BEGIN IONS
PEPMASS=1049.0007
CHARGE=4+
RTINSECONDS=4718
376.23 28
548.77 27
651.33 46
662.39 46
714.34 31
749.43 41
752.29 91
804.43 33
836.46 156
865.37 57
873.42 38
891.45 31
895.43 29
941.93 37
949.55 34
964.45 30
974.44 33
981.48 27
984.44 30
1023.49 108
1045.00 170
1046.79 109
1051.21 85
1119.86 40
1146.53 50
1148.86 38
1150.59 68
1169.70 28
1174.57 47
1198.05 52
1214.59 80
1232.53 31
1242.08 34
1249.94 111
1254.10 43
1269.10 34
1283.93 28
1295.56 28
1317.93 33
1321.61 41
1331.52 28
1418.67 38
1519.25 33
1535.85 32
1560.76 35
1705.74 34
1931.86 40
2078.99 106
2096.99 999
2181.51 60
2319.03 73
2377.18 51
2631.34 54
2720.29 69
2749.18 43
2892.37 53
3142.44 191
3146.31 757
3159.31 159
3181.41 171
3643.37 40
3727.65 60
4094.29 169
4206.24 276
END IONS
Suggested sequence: VQW[Dioxidation]KVDNALQSGNSQESVTEQDSKDSTYSLSSTLTLSK
Posterior probability: 0.30
Ions assigned: 651.33 -> b11^2, 749.43 -> y7, 836.46 -> y8, 949.55 -> y9, 1119.86 -> b30^3, 1148.86 -> b31^3, 1249.94 -> y35^3, 2377.18 -> y22, 2892.37 -> y27, 3727.65 -> b34-H2O

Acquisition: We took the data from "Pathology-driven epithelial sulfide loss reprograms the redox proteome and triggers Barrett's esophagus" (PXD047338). The sample material stems from Homo sapiens. The sample: material: esophageal biopsy. Proteins were cut into peptides with trypsin. The mass spectrometer was timsTOF Pro 2.